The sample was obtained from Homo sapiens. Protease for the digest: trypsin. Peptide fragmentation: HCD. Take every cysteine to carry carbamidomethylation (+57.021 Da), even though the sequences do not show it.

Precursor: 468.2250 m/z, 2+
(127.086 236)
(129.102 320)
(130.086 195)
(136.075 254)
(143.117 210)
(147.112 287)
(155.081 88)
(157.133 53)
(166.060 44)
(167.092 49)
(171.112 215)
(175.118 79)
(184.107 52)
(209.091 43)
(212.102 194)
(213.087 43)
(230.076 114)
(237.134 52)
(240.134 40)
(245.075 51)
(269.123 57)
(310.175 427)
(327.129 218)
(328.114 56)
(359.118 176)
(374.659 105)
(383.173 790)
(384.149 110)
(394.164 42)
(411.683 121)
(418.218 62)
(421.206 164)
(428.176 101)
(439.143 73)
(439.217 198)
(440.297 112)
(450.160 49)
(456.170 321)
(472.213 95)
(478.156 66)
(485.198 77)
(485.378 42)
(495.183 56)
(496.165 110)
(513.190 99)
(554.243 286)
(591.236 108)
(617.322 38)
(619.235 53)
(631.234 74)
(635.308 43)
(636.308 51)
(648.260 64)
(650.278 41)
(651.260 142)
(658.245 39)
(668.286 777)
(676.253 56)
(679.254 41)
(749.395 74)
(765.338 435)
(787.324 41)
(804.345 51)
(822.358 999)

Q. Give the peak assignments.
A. y1 147.112; y2 310.175; y3 439.217; y4 554.243; y5 668.286; y6 765.338; y6(2+) 383.173; y7 822.358; y7(2+) 411.683; b2 171.112; y1-H2O 129.102; y1-NH3 130.086; y3-H2O 421.206; y5-H2O 650.278; y5-NH3 651.260; y6-NH3(2+) 374.659; y7-H2O 804.345; a2 143.117; int(GP-CO) 127.086; int(GP) 155.081; int(PN-CO) 184.107; int(PN) 212.102; int(ND) 230.076; int(DQ[Deamidated]) 245.075; int(GPN) 269.123; int(PND) 327.129; int(NDQ[Deamidated]) 359.118; int(GPND) 384.149; int(PNDQ[Deamidated]) 456.170; int(PNDQ[Deamidated]Y) 619.235; imm Y 136.075

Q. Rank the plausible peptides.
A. LGPNDQ[Deamidated]YK
Reliability: high

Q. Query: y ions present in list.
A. y1, y2, y3, y4, y5, y6 and y7.

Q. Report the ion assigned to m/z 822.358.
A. What appears at m/z 822.358 is y7, namely the last 7 residues (GPNDQYK), charge 1+.

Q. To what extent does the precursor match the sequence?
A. The m/z calculates to 468.2271, so the error is -4.4 ppm.

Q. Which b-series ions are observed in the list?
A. b2.